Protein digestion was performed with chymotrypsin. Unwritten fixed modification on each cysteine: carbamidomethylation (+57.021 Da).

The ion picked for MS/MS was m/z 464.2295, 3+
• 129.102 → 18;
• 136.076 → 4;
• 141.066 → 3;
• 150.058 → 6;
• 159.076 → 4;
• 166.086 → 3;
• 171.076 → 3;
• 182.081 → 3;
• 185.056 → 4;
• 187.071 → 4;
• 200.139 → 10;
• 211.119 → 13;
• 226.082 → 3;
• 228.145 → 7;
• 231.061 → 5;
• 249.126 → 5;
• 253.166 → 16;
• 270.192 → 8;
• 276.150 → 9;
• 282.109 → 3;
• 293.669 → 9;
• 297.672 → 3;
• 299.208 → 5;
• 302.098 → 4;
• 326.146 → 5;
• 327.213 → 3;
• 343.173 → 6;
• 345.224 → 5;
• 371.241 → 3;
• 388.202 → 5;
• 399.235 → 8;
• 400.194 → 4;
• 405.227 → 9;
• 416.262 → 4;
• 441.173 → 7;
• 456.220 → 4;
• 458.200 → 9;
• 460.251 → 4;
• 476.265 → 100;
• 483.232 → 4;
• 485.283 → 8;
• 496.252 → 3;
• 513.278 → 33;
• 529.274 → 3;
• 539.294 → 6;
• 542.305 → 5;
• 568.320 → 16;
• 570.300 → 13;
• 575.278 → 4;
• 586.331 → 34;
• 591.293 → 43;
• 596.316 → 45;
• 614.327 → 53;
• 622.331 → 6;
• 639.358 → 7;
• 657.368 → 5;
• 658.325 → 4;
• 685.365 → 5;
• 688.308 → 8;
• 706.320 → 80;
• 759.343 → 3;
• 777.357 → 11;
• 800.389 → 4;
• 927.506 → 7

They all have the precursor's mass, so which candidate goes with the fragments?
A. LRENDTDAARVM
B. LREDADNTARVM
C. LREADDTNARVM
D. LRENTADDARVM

D, sequence LRENTADDARVM. Totals of matched b and y ions: 7 for A, 6 for B, 6 for C and 13 for D.

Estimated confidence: very high, 99%
Identified fragments: 150.058 is y1, 159.076 is int(AD-CO), 187.071 is int(AD), 228.145 is int(AR), 231.061 is int(DD), 249.126 is y2, 253.166 is b2-NH3, 270.192 is b2, 302.098 is int(ADD), 327.213 is int(ARV), 343.173 is int(DAR), 371.241 is a3, 388.202 is y3-NH3, 399.235 is b3, 400.194 is int(REN), 405.227 is y3, 458.200 is int(DDAR), 476.265 is y4, 485.283 is a4, 496.252 is b4-NH3, 513.278 is b4, 586.331 is a5, 591.293 is y5, 596.316 is b5-H2O, 614.327 is b5, 657.368 is a6, 685.365 is b6, 688.308 is y6-H2O, 706.320 is y6, 759.343 is y7-H2O, 777.357 is y7, 800.389 is b7